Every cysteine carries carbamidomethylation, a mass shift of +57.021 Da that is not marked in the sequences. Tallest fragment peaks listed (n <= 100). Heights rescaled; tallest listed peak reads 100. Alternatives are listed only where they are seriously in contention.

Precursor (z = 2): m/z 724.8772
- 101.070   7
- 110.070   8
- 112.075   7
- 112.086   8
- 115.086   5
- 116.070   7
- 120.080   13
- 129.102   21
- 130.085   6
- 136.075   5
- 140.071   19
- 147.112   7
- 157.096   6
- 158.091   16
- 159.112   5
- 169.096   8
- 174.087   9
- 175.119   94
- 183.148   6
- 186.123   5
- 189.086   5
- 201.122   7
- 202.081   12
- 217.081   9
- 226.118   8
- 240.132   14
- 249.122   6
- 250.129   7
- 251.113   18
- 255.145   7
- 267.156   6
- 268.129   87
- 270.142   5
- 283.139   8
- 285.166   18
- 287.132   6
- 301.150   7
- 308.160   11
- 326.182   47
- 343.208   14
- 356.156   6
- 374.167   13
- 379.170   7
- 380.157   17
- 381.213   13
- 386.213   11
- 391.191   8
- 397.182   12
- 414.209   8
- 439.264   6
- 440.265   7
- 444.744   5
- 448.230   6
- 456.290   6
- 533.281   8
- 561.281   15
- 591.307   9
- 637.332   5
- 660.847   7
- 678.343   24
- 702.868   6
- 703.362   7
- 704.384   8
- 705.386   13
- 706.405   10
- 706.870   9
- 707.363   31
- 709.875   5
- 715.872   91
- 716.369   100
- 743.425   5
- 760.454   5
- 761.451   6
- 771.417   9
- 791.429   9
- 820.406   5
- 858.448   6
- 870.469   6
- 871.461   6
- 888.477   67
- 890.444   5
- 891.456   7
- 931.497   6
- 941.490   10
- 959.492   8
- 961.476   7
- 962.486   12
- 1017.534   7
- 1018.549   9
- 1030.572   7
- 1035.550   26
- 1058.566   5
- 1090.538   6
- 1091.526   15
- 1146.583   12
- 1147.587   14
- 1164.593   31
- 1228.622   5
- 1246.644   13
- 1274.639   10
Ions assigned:
175.119 y(1) +R
391.191 y(3) +SE
591.307 y(5) +TV
678.343 y(6) +S
791.429 y(7) +L
888.477 y(8) +P
444.744 y(8) 2+
1035.550 y(9) +F
1164.593 y(10) +E
660.847 y(11) 2+ +R
285.166 b(2) +QR
414.209 b(3) +E
561.281 b(4) +F
771.417 b(6) +PL
386.213 b(6) 2+
858.448 b(7) +S
959.492 b(8) +T
1058.566 b(9) +V
1274.639 b(11) +SE
158.091 y(1)-NH3
287.132 y(2)-NH3
374.167 y(3)-NH3
870.469 y(8)-H2O
871.461 y(8)-NH3
1017.534 y(9)-H2O
1146.583 y(10)-H2O
267.156 b(2)-H2O
397.182 b(3)-NH3
941.490 b(8)-H2O
101.070 a(1)
533.281 a(4)
743.425 a(6)
931.497 a(8)
1030.572 a(9)
1246.644 a(11)
715.872 p-H2O 2+
716.369 p-NH3 2+
189.086 int ST
201.122 int LS
217.081 int SE
112.086 imm. R-NH3
120.080 imm. F
1147.587 y(10)-H2O iso1
Candidate sequences:
- QREFPLSTVSER [99%]
Chemical formula: C62H101N19O21
Cleavages seen: 10 of 11
Precursor neutral mass: 1447.740 Da
Order taken from the database: S10-E11

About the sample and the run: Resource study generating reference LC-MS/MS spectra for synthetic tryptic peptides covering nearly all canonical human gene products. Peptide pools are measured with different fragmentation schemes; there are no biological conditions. Sample conditions: run type: standard. Ions fragmented via HCD. No biological sample was used; the peptides were synthesised.